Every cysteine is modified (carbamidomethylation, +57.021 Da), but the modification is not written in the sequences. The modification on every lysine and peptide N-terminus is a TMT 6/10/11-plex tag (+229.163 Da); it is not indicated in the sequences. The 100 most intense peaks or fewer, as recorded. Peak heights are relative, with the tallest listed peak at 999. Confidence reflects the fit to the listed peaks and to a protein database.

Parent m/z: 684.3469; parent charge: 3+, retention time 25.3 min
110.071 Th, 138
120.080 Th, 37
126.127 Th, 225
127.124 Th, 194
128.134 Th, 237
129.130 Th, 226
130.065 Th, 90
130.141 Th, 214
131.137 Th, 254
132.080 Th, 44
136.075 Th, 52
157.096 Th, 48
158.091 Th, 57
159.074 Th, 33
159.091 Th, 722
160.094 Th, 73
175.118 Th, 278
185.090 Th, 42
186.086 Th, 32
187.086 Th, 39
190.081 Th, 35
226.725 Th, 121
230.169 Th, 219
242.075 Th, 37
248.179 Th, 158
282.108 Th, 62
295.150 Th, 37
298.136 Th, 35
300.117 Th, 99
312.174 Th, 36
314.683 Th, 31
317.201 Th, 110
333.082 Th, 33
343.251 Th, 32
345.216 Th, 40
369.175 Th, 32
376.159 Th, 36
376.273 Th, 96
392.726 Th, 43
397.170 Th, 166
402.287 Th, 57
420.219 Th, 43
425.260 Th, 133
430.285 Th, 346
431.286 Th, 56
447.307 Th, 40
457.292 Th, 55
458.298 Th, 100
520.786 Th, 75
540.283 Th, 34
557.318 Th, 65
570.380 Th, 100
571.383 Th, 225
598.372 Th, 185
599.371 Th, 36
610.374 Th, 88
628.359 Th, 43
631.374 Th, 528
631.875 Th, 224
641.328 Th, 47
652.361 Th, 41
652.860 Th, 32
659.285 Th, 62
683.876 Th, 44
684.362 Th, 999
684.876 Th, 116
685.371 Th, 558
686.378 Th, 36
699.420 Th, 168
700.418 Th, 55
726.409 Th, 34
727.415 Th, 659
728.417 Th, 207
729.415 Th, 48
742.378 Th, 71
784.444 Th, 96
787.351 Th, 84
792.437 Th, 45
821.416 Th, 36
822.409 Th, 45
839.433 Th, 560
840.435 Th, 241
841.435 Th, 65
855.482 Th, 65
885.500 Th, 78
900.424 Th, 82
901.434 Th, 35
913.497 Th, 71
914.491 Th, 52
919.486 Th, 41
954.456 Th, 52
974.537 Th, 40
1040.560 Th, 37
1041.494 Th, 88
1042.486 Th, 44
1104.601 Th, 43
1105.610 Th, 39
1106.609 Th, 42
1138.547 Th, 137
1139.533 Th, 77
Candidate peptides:
1. SLPAEWPSDPTTDIHR [0.99]
Modified residues: only the fixed ones; Theoretical neutral mass: 2050.0323 Da; Error: -6.5 ppm; Precursor neutral mass: 2050.019 Da; Order not shown by the fragments: P3-A4
Annotation:
110.071,immonium H
126.127,tag reporter
127.124,tag reporter
128.134,tag reporter
129.130,tag reporter
130.141,tag reporter
131.137,tag reporter
157.096,PS-28 internal
158.091,y1-17
159.091,immonium W
160.094,immonium W M+1
175.118,y1
185.090,PS internal
230.169,tag ion
282.108,PSD-18 internal
295.150,y2-17
298.136,PAE internal
300.117,PSD internal
312.174,y2
317.201,b1
397.170,PSDP internal
402.287,a2
420.219,y7^2
425.260,y3
430.285,b2
431.286,b2 M+1
540.283,y4
570.380,a4
598.372,b4
599.371,b4 M+1
641.328,y5
699.420,a5
700.418,a5 M+1
727.415,b5
728.417,b5 M+1
729.415,b5 M+2
742.378,y6
821.416,y7-18
822.409,y7-17
839.433,y7
840.435,y7 M+1
841.435,y7 M+2
885.500,a6
913.497,b6
914.491,b6 M+1
954.456,y8
1041.494,y9
1042.486,y9 M+1
1138.547,y10
1139.533,y10 M+1

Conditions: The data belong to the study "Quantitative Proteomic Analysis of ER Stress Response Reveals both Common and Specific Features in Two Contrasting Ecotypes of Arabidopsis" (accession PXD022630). Biological source: Arabidopsis thaliana. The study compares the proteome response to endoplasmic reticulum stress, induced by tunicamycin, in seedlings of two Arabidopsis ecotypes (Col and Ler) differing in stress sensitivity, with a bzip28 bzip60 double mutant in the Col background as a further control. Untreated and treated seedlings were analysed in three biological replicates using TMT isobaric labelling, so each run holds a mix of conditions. Sample details: material: whole seedlings. Peptides were produced with trypsin as the protease. The instrument was Q Exactive, and the fragmentation method was HCD.